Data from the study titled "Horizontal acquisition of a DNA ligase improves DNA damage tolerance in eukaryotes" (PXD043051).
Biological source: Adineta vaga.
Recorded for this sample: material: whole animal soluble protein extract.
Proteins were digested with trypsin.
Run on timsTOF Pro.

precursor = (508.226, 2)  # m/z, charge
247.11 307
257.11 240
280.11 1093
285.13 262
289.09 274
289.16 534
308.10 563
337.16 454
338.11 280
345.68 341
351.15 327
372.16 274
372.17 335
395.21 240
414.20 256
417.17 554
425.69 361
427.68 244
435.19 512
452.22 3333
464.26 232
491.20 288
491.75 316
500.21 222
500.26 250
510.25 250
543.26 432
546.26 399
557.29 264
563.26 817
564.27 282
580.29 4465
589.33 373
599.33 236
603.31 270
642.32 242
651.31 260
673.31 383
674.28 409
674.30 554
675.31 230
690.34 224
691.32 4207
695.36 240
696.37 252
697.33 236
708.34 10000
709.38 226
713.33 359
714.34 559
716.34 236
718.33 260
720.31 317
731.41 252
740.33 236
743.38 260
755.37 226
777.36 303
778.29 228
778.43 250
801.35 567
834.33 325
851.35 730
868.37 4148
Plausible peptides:
1) FC(cam)QQYNR | confident, 98%
Bonds covered: 5 of 6 | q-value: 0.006 | Observed mass: 1014.437 Da
Fragment annotation: 708.34 -> y5, 580.29 -> y4, 691.32 -> y5-17, 868.37 -> y6, 452.22 -> y3, 280.11 -> a2, 563.26 -> y4-17, 851.35 -> y6-17, 308.10 -> b2, 289.16 -> y2, 435.19 -> y3-17